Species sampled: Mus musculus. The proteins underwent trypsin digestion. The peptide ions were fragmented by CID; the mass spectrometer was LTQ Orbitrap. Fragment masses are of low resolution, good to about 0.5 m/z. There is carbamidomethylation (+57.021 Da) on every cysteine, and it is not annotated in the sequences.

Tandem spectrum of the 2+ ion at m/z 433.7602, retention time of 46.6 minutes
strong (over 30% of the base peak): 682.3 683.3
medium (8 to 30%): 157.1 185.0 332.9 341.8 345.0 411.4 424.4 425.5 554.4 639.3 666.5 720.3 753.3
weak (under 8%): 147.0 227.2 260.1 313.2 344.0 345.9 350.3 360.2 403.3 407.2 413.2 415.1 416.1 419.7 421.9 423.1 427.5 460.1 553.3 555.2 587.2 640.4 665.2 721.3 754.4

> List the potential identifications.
{"LAQFFLK": 0.99}

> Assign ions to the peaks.
147.0	y1
157.1	a2
185.0	b2
260.1	y2
313.2	b3
341.8	y5^2+
407.2	y3
460.1	b4
554.4	y4
555.2	y4 isotope
665.2	y5-NH3
682.3	y5
683.3	y5 isotope
720.3	b6
721.3	b6 isotope
753.3	y6
754.4	y6 isotope

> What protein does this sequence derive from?
PAS domain-containing serine/threonine-protein kinase (Pask, Q8CEE6), residues 165 to 171.

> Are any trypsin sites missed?
The peptide contains none.

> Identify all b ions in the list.
b2, b3, b4 and b6.

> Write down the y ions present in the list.
y1, y2, y3, y4, y5 and y6.